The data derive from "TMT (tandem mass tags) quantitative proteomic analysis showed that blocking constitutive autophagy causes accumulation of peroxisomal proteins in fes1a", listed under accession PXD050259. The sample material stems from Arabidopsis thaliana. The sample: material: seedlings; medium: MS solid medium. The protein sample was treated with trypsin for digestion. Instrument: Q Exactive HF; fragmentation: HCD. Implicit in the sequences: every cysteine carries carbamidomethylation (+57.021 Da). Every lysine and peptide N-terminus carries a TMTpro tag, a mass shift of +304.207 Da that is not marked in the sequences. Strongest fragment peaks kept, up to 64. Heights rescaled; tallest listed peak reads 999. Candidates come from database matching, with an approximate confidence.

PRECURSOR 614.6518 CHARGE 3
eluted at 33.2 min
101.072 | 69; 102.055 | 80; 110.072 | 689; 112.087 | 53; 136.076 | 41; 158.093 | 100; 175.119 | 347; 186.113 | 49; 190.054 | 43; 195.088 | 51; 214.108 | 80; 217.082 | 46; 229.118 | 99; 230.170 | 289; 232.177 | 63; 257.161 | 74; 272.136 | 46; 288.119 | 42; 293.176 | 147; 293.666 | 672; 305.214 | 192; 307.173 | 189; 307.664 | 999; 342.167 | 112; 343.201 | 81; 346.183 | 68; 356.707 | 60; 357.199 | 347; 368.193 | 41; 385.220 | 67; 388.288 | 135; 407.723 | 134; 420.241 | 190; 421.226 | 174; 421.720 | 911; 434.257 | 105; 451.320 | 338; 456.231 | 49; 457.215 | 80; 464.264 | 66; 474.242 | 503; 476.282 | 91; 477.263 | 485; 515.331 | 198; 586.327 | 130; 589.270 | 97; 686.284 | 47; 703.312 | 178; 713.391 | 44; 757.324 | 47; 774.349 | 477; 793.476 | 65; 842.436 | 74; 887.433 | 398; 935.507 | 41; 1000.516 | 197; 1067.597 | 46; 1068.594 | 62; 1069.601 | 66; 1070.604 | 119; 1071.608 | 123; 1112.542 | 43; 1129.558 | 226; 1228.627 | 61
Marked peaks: 175.119 [y1], 346.183 [y3], 474.242 [y4], 589.270 [y5], 703.312 [y6], 774.349 [y7], 887.433 [y8], 1000.516 [y9], 1129.558 [y10], 1228.627 [y11], 420.241 [b1], 477.263 [b2], 307.664 [b3++], 713.391 [b4], 357.199 [b4++], 842.436 [b5], 421.720 [b5++], 1068.594 [b7], 158.093 [y1-NH3], 272.136 [y2-NH3], 456.231 [y4-H2O], 457.215 [y4-NH3], 686.284 [y6-NH3], 757.324 [y7-NH3], 1112.542 [y10-NH3], 586.327 [a3], 195.088 [int GH], 229.118 [int VE], 101.072 [immonium Q], 102.055 [immonium E], 110.072 [immonium H], 112.087 [immonium R-NH3], 305.214 [tag ion], 1069.601 [b7 M+1]
Possible peptides:
1. N[Deamidated]GHVEIIANDQGNR	high
Molecular formula: C70[13C]7H125N23[15N]2O27 | Mass error: -0.9 ppm | Backbone bonds with an ion: 12 of 13 | Residues whose order the peaks leave open: G12-N13